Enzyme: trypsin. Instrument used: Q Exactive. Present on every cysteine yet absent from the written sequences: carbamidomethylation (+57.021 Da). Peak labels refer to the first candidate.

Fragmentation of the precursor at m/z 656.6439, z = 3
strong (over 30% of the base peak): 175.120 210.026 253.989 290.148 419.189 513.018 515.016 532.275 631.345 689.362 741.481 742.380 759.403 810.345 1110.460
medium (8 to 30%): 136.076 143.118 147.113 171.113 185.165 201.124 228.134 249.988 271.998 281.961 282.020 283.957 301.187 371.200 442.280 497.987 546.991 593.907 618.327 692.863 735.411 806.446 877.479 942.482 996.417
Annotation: 175.120 (y1), 228.134 (int(VQ)), 290.148 (y2), 371.200 (y6-H2O++), 419.189 (y3), 532.275 (y4), 631.345 (y5), 742.380 (y6-NH3), 759.403 (y6), 810.345 (b7), 996.417 (b9), 1110.460 (b10)
Rank 1: APFSMFEADNVQVIEDR [confident]
Precursor mass error: +0.2 ppm; Share of listed intensity explained: 43%; Cleavages seen: 9 of 16; Order not fixed by the main ion series: A1-E7, A8-D9